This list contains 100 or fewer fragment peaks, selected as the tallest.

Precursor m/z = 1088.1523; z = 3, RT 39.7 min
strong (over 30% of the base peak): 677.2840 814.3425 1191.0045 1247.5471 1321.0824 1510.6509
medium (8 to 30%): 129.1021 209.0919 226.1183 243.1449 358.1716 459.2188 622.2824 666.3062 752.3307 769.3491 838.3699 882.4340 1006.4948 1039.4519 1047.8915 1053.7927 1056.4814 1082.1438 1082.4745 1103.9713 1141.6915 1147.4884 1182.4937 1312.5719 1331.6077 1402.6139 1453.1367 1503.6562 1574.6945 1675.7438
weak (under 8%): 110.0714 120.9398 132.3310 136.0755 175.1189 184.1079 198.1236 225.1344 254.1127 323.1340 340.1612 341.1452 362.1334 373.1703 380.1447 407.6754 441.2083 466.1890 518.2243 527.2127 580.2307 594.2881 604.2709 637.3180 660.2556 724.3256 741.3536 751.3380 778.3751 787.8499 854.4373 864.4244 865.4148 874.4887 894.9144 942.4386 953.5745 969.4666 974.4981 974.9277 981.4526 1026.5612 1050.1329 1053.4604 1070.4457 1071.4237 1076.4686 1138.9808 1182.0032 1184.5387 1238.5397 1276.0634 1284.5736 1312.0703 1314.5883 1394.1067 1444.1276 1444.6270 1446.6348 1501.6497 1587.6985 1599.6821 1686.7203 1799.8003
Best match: NKDTYFLSSEEC[Carbamidomethyl]ITAGDFQNKHPNMC[Carbamidomethyl]R (confidence 0.99)
Modifications: carbamidomethylation on C12 and carbamidomethylation on C26 | Chemical formula: C137H208N40O47S3 | Calculated mass: 3261.4278 Da | Mass error: +2.2 ppm | Share of listed intensity explained: 80% | Backbone bonds with an ion: 23 of 26 | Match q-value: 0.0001 | From protein: Nuclear protein localization protein 4 homolog (NPLOC4, Q8TAT6) | Species: Homo sapiens | Measured neutral mass: 3261.435 Da | Residues the ladder does not order: S9-E10, Q19-N20, M25-C26
Assigned peaks: 175.12 [y1]; 466.19 [y3]; 580.23 [y4]; 677.28 [y5]; 814.34 [y6]; 407.68 [y6++]; 942.44 [y7]; 1184.54 [y9]; 1331.61 [y10]; 666.31 [y10++]; 1446.63 [y11]; 1503.66 [y12]; 752.33 [y12++]; 1574.69 [y13]; 787.85 [y13++]; 1675.74 [y14]; 838.37 [y14++]; 894.91 [y15++]; 974.93 [y16++]; 1039.45 [y17++]; 1147.49 [y19++]; 1191.00 [y20++]; 1247.55 [y21++]; 1321.08 [y22++]; 1402.61 [y23++]; 1453.14 [y24++]; 1510.65 [y25++]; 1050.13 [y26+++]; 243.14 [b2]; 358.17 [b3]; 459.22 [b4]; 622.28 [b5]; 769.35 [b6]; 882.43 [b7]; 969.47 [b8]; 1314.59 [b11]; 1587.70 [b13]; 660.26 [y5-NH3]; 1138.98 [y19-NH3++]; 1182.00 [y20-H2O++]; 1182.49 [y20-NH3++]; 1238.54 [y21-H2O++]; 1312.07 [y22-H2O++]; 1312.57 [y22-NH3++]; 1394.11 [y23-NH3++]; 1444.13 [y24-H2O++]; 1444.63 [y24-NH3++]; 1501.65 [y25-H2O++]; 225.13 [b2-H2O]; 226.12 [b2-NH3]; 340.16 [b3-H2O]; 341.15 [b3-NH3]; 441.21 [b4-H2O]; 604.27 [b5-H2O]; 751.34 [b6-H2O]; 864.42 [b7-H2O]; 865.41 [b7-NH3]; 1284.57 [b22-H2O++]; 594.29 [a5]; 741.35 [a6]; 854.44 [a7]; 1082.14 [precursor-H2O+++]; 1082.47 [precursor-NH3+++]; 362.13 [internal-DTY-H2O]; 380.14 [internal-DTY]; 527.21 [internal-DTYF]; 110.07 [imm H]; 136.08 [imm Y]

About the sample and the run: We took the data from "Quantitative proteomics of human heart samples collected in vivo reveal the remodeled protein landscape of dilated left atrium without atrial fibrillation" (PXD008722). The origin of the sample is Homo sapiens. Sample details: material: right atrium biopsy; clinical group: mitral valve regurgitation; fraction: 2. Protein digestion was performed with trypsin. The measurements used Q Exactive as the mass spectrometer and HCD for fragmentation.